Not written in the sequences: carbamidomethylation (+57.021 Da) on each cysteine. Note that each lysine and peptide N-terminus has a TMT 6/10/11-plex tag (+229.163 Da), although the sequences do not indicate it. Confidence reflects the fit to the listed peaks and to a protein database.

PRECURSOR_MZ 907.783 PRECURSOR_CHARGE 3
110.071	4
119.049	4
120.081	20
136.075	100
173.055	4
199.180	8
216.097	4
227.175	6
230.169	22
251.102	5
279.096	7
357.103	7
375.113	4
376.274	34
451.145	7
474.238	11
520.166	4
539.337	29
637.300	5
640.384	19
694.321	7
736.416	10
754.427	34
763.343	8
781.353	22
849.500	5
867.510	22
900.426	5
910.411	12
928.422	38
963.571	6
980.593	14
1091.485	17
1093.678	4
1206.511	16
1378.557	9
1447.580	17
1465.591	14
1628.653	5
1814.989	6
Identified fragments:
y1 +K 376.274
y2 +Y 539.337
y3 +T 640.384
y4 +N 754.427
y5 +L 867.510
y6 +I 980.593
y7 +I 1093.678
b2 +ED 474.238
b3 +Y 637.300
b4 +G 694.321
b5 +S 781.353
b6 +F 928.422
b7 +Y 1091.485
b8 +D 1206.511
b10 +GD 1378.557
b11 +S 1465.591
b12 +Y 1628.653
y4-H2O 736.416
y5-H2O 849.500
y6-NH3 963.571
b5-H2O 763.343
b6-H2O 910.411
b11-H2O 1447.580
a6 900.426
internal DG 173.055
internal II-CO 199.180
internal NT 216.097
internal II 227.175
internal SY 251.102
internal DY 279.096
internal DGDS 375.113
internal YDGD 451.145
immonium F 120.081
immonium Y 136.075
cleaved tag 230.169
Proposed peptides:
1. EDYGSFYDGDSYIILNTYK | 0.99
PTMs: only the fixed ones
Elemental formula: C120[13C]8H183N23[15N]2O40
Share of listed intensity explained: 96%
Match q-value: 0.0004

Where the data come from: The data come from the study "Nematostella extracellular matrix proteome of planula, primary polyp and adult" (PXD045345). This sample is of Nematostella vectensis origin. The sample: material: decellularized mesoglea (extracellular matrix). Enzyme: trypsin. The mass spectrometer used for acquisition was Q Exactive.